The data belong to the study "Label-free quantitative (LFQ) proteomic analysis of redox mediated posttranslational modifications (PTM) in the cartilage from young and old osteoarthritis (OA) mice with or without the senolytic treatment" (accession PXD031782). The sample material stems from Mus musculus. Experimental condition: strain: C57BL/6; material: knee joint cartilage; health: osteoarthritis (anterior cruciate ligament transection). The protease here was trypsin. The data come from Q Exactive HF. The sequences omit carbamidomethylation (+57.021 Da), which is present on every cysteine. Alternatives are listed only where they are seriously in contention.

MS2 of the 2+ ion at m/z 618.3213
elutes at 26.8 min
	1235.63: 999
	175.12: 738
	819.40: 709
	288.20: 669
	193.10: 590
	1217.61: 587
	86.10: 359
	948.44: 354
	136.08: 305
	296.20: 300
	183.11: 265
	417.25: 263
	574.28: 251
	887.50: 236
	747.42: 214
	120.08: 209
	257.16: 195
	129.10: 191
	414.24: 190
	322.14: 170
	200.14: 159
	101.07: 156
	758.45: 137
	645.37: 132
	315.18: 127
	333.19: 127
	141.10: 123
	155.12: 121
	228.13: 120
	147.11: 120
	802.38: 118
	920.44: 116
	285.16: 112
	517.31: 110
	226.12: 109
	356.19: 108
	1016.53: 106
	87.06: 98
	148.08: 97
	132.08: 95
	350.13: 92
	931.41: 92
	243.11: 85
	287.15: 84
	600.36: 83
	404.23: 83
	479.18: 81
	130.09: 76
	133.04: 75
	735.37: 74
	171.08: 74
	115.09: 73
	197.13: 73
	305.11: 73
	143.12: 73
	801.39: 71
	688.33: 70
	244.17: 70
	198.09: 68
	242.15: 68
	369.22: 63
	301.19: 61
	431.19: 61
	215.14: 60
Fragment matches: none made
Likeliest peptide: no reliable match
Observed mass: 1234.628 Da